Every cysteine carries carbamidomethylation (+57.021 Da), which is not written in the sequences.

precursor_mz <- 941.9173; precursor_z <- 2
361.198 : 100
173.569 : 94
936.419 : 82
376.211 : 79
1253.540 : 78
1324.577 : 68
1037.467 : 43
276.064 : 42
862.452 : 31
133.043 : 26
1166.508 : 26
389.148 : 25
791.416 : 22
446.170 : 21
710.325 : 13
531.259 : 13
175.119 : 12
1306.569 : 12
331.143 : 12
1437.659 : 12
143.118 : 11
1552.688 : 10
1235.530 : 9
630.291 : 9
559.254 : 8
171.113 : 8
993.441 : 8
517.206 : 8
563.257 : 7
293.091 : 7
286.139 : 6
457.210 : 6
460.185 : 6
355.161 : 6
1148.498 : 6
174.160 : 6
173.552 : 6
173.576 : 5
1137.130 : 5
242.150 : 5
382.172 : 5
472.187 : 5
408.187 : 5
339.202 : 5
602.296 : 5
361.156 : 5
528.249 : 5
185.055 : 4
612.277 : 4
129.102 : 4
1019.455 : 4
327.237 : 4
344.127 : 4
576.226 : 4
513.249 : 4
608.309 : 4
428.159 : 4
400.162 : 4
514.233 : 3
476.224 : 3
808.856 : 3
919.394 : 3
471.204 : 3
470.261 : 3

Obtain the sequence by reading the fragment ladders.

Precursor (2+) at m/z 941.9173: neutral mass 1881.820 Da.

Reading the y ions from the C-terminus, with water plus a proton (19.018) as the start:
y1 175.119: +156.101 = R
y2 361.198: +186.079 = W
y3 476.224: +115.026 = D
y4 563.257: +87.033 = S
y5 710.325: +147.068 = F
y7 936.419: +226.094 = a gap that fits E + P (order open)
y8 1037.467: +101.048 = T
y9 1166.508: +129.041 = E
y10 1253.540: +87.032 = S
y11 1324.577: +71.037 = A
y12 1437.659: +113.082 = L/I
y13 1552.688: +115.029 = D
Mass difference, last y ion to MH+: 330.14 = a gap that this step does not resolve

Starting from a proton (1.007), the b series reads from the N-terminus:
b2 171.113: +170.106 = a gap that fits A + V, or G + L/I (order open)
b3 331.143: +160.030 = C(+57.02)
b4 446.170: +115.027 = D
b5 559.254: +113.084 = L/I
b6 630.291: +71.037 = A

Result: [170.106]CDLASET[226.094]FSDWR, incomplete where a mass is shown. L = Leu or Ile.

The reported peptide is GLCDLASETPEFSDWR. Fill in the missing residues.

170.106: GL, 170.106 by calculation
226.094: PE, 226.095 by calculation
The whole peptide comes to 1881.820 Da, against 1881.820 measured.

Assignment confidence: 99%
Marked peaks:
- y2, 361.198
- y7, 936.419
- y10, 1253.540
- y11, 1324.577
- y8, 1037.467
- CD internal, 276.064
- Imm-C(cam), 133.043
- y9, 1166.508
- LCD internal, 389.148
- b4, 446.170
- y5, 710.325
- a5, 531.259
- y1, 175.119
- y11-H2O, 1306.569
- b3, 331.143
- y12, 1437.659
- a2, 143.118
- y13, 1552.688
- y10-H2O, 1235.530
- b6, 630.291
- b5, 559.254
- b2, 171.113
- y4, 563.257
- CDLA internal, 460.185
- y9-H2O, 1148.498
- a6, 602.296
- b6-H2O, 612.277
- y8-H2O, 1019.455
- PEFSD internal, 576.226
- b4-H2O, 428.159
- y3, 476.224
- y7-NH3, 919.394